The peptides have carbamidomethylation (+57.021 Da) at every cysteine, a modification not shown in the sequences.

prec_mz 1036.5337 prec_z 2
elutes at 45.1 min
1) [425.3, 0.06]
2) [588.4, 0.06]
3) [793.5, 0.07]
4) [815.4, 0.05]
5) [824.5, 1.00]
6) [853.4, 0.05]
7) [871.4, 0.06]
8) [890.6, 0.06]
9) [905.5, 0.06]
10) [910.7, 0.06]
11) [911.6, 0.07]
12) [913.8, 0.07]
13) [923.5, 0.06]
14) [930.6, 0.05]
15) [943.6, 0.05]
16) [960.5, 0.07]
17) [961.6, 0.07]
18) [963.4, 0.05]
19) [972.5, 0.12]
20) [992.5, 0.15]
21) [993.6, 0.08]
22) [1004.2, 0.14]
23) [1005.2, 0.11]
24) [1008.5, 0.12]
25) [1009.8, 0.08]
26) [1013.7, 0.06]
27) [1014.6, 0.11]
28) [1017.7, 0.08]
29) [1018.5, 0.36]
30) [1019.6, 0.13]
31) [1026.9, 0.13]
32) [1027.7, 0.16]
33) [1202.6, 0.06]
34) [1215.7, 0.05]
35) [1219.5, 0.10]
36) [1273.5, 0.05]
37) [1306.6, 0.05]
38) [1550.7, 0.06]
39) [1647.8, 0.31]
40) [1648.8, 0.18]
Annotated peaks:
  588.4 y6
  960.5 y9
  1219.5 y12
  1306.6 y13
  1550.7 y15
  1647.8 y16
  824.5 y16²⁺
  425.3 b4
  853.4 b8
  943.6 y9-NH3
  1202.6 y12-NH3
  815.4 y16-H2O²⁺
  1027.7 p-H2O²⁺
  1648.8 y16 M+1
Matches:
#1 VVEPPPFSGSDLCVAGVSVR (prob. 90%)
PTMs: only the fixed ones | Molecular formula: C91H146N24O29S | Error: +5.8 ppm | Share of listed intensity explained: 48% | Bonds covered: 6 of 19 | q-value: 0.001 | Measured neutral mass: 2071.053 Da | Residues whose order the peaks leave open: V1-P4, P6-F7, G9-D11, L12-V14, A15-R20

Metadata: Synthetic tryptic peptides representing human proteins were made in pools of about 1,000 peptides and measured by LC-MS/MS. Runs differ by peptide pool and by fragmentation method (HCD, CID, ETD, EThCD), to build a spectral library for deep-learning spectrum prediction. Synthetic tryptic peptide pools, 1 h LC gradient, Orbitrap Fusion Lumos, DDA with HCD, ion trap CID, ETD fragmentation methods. Experimental condition: run type: standard; material: synthetic tryptic peptide pool. The method of fragmentation was CID. Fragments were measured at unit resolution, so match them within 0.5 m/z. No biological sample was used; the peptides were synthesised.